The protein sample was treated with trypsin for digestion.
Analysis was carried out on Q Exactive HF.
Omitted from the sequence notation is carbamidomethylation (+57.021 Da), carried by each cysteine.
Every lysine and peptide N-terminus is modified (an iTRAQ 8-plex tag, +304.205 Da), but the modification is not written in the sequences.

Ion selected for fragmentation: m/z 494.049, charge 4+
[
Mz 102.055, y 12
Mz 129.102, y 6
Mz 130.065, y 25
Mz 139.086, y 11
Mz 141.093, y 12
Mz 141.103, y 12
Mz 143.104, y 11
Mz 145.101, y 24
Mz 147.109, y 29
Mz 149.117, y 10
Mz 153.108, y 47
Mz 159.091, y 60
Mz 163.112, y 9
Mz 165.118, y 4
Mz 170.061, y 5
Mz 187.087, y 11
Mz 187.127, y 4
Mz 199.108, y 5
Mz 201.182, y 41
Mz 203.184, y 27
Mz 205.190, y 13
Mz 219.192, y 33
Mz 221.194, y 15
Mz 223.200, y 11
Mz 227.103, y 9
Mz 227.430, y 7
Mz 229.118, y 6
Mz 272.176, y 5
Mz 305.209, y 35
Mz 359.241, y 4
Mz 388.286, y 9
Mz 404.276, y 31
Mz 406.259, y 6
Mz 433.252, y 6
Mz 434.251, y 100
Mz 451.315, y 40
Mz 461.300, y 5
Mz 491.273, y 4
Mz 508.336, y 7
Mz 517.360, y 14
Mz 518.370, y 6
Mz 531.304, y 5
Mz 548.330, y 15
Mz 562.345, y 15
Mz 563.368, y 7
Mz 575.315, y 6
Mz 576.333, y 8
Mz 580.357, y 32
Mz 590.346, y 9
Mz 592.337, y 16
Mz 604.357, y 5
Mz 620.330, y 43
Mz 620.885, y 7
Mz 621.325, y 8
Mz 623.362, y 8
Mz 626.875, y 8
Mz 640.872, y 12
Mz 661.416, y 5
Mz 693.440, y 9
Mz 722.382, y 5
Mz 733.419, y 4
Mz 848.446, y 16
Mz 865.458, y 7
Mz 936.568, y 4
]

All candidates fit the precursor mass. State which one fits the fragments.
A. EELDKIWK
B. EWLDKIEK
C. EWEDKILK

B; EWLDKIEK.

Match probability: 99%
What each peak is:
mz,ion
102.055,imm(E)
159.091,imm(W)
305.209,intact tag
406.259,a1
434.251,b1
451.315,y1
562.345,y2-H2O
563.368,y4++
580.357,y2
592.337,a2
620.330,b2
620.885,y5++
640.872,b5++
661.416,internal-LDK
693.440,y3
733.419,b3
848.446,b4